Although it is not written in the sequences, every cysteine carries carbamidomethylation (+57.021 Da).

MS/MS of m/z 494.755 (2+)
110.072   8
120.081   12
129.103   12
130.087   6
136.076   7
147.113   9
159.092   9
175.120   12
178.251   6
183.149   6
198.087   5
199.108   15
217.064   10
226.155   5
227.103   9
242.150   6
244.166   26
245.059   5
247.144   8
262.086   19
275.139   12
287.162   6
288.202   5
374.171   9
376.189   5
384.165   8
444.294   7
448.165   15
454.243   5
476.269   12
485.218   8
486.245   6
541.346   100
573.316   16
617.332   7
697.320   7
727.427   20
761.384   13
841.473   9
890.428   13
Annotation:
175.120,y1+
288.202,y2+
444.294,y4+
541.346,y5+
727.427,y6+
841.473,y7+
262.086,b2+
448.165,b3+
198.087,b2-CH4SO+
245.059,b2-NH3+
384.165,b3-CH4SO+
486.245,precursor-NH3++
159.092,immonium W
Leading candidate: M[Oxidation]NWPGVIR
How sure: 99%
Elemental formula: C44H69N13O11S
Monoisotopic mass: 987.4960 Da
Intensity explained: 46%
Bonds covered: 6 of 7
Neutral mass: 987.495 Da

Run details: Sample source (organism): Moorella thermoacetica ATCC 39073. Sample details: strain: ATCC 39073. For digestion, trypsin was used. Instrument = Orbitrap Fusion Lumos; fragmentation = HCD.